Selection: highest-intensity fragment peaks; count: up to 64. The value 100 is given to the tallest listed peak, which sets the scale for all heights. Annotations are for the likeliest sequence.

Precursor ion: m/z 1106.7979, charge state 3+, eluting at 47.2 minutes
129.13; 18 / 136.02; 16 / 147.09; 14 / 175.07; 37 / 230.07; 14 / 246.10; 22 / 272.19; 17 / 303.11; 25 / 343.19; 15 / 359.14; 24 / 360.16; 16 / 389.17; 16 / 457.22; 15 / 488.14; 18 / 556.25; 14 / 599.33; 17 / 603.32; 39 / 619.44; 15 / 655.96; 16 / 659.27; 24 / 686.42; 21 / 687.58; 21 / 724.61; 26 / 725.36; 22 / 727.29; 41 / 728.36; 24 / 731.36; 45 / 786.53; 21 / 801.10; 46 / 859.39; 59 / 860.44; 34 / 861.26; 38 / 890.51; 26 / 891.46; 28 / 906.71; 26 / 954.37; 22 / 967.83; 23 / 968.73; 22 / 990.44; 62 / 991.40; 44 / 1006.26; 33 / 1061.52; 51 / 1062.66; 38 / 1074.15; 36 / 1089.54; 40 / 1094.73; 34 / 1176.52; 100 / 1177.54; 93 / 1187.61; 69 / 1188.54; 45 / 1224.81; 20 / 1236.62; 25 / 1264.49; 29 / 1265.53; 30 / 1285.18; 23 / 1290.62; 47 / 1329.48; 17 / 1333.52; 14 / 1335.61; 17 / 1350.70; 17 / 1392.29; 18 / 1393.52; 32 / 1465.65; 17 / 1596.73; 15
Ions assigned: y1 = 175.07; y2 = 246.10; y3 = 359.14; y4 = 488.14; y5 = 603.32; y6 = 731.36; y7 = 859.39; y8 = 990.44; y9 = 1061.52; y10 = 1176.52; b5 = 599.33; b7 = 891.46; b11 = 1265.53; b12 = 1393.52; y16-H2O++ = 954.37; a4 = 457.22; Y immonium = 136.02; y7 isotope = 860.44; y8 isotope = 991.40; y9 isotope = 1062.66; y10 isotope = 1177.54
Best match: EAQRNQ[Deamidated]YDSGDQYNDDEIDAMQQDELAR (prob. 0.35); alternatively EAQRN[Deamidated]QYDSGDQYNDDEIDAMQQDELAR (prob. 0.25); alternatively EAQ[Deamidated]RNQYDSGDQYNDDEIDAMQQDELAR (prob. 0.10); alternatively EAQRNQYDSGDQ[Deamidated]YNDDEIDAMQQDELAR (prob. 0.10); alternatively something unlisted (prob. 0.20)
The peaks do not settle the modification site.
Precursor neutral mass: 3317.372 Da

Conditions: Digestion protease: trypsin. Data were collected with HCD fragmentation on Orbitrap Fusion. Expect fragment mass errors of up to 0.5 m/z.